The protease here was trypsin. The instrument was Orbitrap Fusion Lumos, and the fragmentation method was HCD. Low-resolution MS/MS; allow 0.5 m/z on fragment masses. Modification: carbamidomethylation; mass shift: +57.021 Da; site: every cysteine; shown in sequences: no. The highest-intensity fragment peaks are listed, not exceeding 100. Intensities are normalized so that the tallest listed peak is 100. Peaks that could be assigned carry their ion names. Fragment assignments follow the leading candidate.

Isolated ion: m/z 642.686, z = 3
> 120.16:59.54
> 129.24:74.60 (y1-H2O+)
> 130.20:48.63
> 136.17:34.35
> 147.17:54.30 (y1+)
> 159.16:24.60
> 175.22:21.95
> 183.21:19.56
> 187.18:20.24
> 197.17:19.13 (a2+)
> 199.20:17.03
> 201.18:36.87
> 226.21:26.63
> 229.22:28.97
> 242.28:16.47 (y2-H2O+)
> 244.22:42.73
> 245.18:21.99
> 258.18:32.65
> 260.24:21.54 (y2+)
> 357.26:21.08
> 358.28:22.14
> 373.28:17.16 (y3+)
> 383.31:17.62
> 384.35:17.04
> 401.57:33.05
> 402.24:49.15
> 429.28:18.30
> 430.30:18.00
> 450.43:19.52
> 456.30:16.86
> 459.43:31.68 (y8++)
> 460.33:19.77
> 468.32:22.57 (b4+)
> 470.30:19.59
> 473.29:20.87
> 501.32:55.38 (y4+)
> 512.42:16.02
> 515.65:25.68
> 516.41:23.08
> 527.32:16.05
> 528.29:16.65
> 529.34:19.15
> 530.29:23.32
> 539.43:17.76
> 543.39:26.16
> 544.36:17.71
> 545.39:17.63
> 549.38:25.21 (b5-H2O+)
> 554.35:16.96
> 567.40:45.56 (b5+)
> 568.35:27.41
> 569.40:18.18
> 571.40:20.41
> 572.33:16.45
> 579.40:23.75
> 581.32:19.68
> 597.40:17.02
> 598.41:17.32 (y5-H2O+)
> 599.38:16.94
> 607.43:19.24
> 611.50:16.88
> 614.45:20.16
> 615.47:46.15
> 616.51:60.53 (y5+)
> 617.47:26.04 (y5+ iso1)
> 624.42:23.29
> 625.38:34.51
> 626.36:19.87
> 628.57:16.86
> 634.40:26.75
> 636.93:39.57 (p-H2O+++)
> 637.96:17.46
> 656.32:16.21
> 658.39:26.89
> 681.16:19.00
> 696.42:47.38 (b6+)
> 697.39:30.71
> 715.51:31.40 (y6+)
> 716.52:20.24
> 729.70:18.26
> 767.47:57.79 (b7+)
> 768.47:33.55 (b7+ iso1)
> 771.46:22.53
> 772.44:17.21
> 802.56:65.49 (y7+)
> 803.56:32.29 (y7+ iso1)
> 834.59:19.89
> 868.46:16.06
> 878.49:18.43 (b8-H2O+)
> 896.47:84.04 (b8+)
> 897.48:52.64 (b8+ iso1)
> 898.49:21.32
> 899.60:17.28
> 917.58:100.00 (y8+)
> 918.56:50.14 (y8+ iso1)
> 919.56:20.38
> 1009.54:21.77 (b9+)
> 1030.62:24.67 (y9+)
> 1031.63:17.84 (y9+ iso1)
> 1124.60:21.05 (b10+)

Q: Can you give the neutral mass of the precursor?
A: 1925.036 Da, the result of (m/z minus 1.00728) times 3.

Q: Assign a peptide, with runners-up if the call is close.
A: (pyro)-QLDKVEAELDSVDKLIK
Confidence: 0.99
Alternative assignments: n/a